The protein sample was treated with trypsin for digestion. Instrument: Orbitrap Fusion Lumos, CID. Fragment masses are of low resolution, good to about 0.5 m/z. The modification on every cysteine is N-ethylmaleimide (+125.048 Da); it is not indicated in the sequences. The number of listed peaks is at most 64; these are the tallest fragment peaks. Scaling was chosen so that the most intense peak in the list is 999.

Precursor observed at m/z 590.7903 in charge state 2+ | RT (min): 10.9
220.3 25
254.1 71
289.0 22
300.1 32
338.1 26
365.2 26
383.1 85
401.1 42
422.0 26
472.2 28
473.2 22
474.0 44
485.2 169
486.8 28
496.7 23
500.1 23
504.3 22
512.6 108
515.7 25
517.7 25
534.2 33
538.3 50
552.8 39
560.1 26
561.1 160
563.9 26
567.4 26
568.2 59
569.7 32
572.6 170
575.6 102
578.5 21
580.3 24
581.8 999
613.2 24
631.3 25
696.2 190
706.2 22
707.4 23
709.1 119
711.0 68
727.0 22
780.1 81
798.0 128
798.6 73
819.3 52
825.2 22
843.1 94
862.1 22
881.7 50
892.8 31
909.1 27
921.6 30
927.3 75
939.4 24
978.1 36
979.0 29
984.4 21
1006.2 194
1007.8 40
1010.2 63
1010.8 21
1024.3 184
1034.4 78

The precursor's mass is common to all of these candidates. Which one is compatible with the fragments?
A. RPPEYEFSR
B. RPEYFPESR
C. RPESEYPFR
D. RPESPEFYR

Choice D (RPESPEFYR). Matched b and y ions by option: 6 for A, 7 for B, 9 for C and 14 for D.

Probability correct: 99%
Annotated peaks:
* 338.1 = y2 +YR
* 485.2 = y3 +F
* 798.0 = y6 +SPE
* 927.3 = y7 +E
* 1024.3 = y8 +P
* 512.6 = y8²⁺
* 254.1 = b2 +RP
* 383.1 = b3 +E
* 696.2 = b6 +SPE
* 843.1 = b7 +F
* 1006.2 = b8 +Y
* 780.1 = y6-H2O
* 365.2 = b3-H2O
* 825.2 = b7-H2O
* 581.8 = precursor-H2O²⁺